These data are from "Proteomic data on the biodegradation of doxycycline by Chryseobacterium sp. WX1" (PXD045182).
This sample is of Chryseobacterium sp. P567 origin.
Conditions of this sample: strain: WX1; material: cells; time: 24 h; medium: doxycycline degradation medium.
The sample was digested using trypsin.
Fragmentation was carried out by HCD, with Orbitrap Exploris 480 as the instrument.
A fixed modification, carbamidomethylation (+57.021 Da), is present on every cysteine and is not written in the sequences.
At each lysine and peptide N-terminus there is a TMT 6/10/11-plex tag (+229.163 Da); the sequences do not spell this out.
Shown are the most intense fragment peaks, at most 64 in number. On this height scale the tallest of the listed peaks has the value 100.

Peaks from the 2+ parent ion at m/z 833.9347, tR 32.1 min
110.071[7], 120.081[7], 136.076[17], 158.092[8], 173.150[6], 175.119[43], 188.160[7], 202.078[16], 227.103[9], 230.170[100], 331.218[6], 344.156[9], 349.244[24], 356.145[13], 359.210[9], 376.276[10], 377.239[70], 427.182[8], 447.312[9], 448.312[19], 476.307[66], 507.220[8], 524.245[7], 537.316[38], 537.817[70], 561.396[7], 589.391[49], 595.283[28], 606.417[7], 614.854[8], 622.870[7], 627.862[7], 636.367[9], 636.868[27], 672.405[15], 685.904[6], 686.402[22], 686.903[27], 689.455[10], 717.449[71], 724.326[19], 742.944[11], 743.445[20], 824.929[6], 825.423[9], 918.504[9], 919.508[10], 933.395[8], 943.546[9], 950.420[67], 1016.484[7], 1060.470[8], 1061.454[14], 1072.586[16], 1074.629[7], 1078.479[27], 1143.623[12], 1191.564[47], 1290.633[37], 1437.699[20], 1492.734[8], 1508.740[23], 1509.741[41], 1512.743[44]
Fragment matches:
y1: 175.119
y4: 524.245
y5: 595.283
y6: 724.326
y8: 950.420
y9: 1078.479
y10: 1191.564
y11: 1290.633
b1: 377.239
b2: 476.307
b3: 589.391
b4: 717.449
b6: 943.546
b7: 1072.586
b8: 1143.623
y1-NH3: 158.092
y3-NH3: 344.156
y4-NH3: 507.220
y8-NH3: 933.395
y9-H2O: 1060.470
y9-NH3: 1061.454
a1: 349.244
a2: 448.312
a3: 561.396
a4: 689.455
parent-H2O++: 824.929
parent-NH3++: 825.423
internal PE: 227.103
internal PEE: 356.145
internal PEEA: 427.182
imm F: 120.081
imm Y: 136.076
cleaved tag: 230.170
Peptide: FVIQPEEAYGER (near certain, 99%)
PTMs: only the fixed ones
Chemical formula: C73[13C]4H116N17[15N]O23
Calculated mass: 1665.8565 Da
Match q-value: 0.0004
Precursor neutral mass: 1665.855 Da
Peptide ends: one end was not made by the enzyme
Residues the ladder does not order: P5-E6, Y9-E11